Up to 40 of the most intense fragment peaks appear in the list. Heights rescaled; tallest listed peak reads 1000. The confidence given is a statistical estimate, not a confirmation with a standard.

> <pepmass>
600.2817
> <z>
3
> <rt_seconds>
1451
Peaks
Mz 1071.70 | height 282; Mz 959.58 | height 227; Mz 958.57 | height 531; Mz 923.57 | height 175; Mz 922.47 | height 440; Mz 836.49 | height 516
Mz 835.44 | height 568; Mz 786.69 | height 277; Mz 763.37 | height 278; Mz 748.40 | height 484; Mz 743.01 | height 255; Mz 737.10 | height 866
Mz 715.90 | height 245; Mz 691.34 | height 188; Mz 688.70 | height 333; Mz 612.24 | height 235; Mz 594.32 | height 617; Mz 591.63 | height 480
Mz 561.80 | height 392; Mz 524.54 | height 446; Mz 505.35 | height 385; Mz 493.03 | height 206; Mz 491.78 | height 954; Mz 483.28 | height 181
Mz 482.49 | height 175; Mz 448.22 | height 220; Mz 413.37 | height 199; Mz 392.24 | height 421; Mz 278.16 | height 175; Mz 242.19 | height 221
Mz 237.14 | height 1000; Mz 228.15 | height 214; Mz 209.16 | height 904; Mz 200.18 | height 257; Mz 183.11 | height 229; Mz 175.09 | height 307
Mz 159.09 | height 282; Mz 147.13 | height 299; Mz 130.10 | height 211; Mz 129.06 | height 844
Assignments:
  129.06 y(1)-H2O
  147.13 y(1)
  159.09 imm. W
  209.16 a(2)
  237.14 b(2)
  278.16 y(2)
  392.24 y(3)
  448.22 b(4)
  505.35 y(4)
  594.32 precursor-H2O³⁺
  691.34 y(5)
  748.40 y(6)
  763.37 b(7)
  835.44 y(7)
  922.47 y(8)
  923.57 y(8) iso1
Putative IDs: {"HVPNSNNNSSGWLNMK": "99%"}
Modified residues: none; Chemical formula: C75H115N25O25S; Calculated mass: 1797.8217 Da; Intensity explained: 47%; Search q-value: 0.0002; Protein match: Pleckstrin homology domain-containing family G member 3 (Plekhg3, Q4VAC9); Protein positions: 57-72; Precursor neutral mass: 1797.823 Da

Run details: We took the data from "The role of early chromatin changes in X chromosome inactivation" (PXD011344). The biological source of the sample is Mus musculus. The sample: strain: TX1072 female embryonic stem cell line or derived clone; material: embryonic stem cell nuclear extract; extract: anti-FLAG immunoprecipitation, on-bead digest. Proteins were cut into peptides with trypsin. Acquisition details: instrument Orbitrap Fusion, fragmentation HCD. Fragments were measured at unit resolution, so match them within 0.5 m/z.